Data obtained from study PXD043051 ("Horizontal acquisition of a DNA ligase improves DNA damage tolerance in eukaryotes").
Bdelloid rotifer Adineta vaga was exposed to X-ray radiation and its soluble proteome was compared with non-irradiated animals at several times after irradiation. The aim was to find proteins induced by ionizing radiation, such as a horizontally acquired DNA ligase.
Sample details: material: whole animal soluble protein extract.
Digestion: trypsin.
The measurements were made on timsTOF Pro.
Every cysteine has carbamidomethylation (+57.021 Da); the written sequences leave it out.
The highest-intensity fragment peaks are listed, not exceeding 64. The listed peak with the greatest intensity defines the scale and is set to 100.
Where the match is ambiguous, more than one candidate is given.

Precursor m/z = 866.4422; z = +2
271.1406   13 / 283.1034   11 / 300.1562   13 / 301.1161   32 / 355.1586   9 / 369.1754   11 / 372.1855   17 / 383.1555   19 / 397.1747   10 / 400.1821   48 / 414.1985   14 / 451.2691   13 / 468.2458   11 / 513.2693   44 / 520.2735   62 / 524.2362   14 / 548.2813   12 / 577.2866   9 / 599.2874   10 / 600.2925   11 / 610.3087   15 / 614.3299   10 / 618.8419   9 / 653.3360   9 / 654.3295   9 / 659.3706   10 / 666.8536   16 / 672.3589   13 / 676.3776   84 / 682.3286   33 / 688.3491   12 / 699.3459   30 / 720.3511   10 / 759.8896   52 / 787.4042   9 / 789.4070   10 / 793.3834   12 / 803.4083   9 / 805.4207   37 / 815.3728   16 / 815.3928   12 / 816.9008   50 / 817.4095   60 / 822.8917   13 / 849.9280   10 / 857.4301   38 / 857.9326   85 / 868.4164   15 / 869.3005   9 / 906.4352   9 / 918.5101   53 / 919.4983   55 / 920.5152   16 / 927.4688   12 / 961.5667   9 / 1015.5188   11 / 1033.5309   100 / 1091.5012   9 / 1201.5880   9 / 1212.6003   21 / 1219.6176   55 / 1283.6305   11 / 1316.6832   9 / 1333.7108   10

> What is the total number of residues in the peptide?
Peptide length = 14 residues.

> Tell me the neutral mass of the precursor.
Take the m/z, subtract 1.00728, multiply what remains by 2, and you get 1730.870 Da.

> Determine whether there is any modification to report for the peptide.
The answer is no.

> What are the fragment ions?
520.27 [y4]; 676.38 [y5 +R]; 805.42 [y6 +E]; 918.51 [y7 +L]; 1033.53 [y8 +D]; 1219.62 [y9 +W]; 610.31 [y9++]; 666.85 [y10++ +L]; 759.89 [y12++ +GE]; 816.90 [y13++ +N]; 271.14 [b3 +VNG]; 400.18 [b4 +E]; 513.27 [b5 +L]; 699.35 [b6 +W]; 927.47 [b8 +DL]; 1212.60 [b10 +ER]; 793.38 [b13++ +PFE]; 787.40 [y6-H2O]; 1015.52 [y8-H2O]; 1201.59 [y9-H2O]; 383.16 [b4-NH3]; 682.33 [b6-NH3]; 720.35 [b12-NH3++]; 372.19 [a4]; 857.43 [p-H2O++]; 857.93 [p-NH3++]; 283.10 [internal-NGE-H2O]; 300.16 [internal-GEL]; 301.12 [internal-NGE]; 414.20 [internal-NGEL]; 817.41 [y13++ 13C]

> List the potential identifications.
VNGELWDLERPFEK
Estimated probability: 99%
Alternatives: none

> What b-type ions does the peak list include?
b3, b4, b5, b6, b8, b10 and b13.